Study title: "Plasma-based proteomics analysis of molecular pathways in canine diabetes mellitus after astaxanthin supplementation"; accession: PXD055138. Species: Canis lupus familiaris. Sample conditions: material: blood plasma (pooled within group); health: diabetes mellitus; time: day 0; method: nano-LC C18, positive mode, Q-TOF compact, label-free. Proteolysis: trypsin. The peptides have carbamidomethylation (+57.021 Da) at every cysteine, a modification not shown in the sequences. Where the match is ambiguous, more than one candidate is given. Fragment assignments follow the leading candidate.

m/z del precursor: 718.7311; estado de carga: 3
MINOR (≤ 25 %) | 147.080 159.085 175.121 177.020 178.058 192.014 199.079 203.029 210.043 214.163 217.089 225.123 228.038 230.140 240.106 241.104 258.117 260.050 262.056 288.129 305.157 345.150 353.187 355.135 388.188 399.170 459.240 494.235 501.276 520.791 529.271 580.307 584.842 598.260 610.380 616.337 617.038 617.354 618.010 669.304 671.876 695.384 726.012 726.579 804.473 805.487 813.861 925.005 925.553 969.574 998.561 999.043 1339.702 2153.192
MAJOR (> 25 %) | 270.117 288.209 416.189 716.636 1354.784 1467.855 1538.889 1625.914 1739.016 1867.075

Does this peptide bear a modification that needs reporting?
No.

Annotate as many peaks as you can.
175.12 y1+ +R; 288.21 y2+ +L; 969.57 y8+; 520.79 y9++ +A; 584.84 y10++ +K; 1354.78 y12+ +GE; 1467.86 y13+ +L; 1538.89 y14+ +A; 1625.91 y15+ +S; 1739.02 y16+ +L; 1867.08 y17+ +Q; 998.56 y18++ +E; 159.09 b2+ +AS; 288.13 b3+ +E; 416.19 b4+ +Q; 529.27 b5+ +L; 804.47 y15-H2O++; 925.55 y17-NH3++; 270.12 b3-H2O+; 399.17 b4-NH3+; 669.30 b7-H2O+; 925.01 b18-H2O++; 388.19 a4+; 501.28 a5+; 199.08 int(SE-H2O); 217.09 int(SE); 240.11 int(EQ-H2O); 258.12 int(EQ); 345.15 int(SEQ)

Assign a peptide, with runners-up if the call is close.
1. ASEQLSALGEKARPALEDLR - 99%

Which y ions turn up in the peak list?
y1, y2, y8, y9, y10, y12, y13, y14, y15, y16, y17 and y18.

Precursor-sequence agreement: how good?
The theoretical value, m/z 718.7220, yields a relative error of +12.7 ppm.

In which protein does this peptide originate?
Apolipoprotein A-I (APOA1, P02648), residues 219 to 238.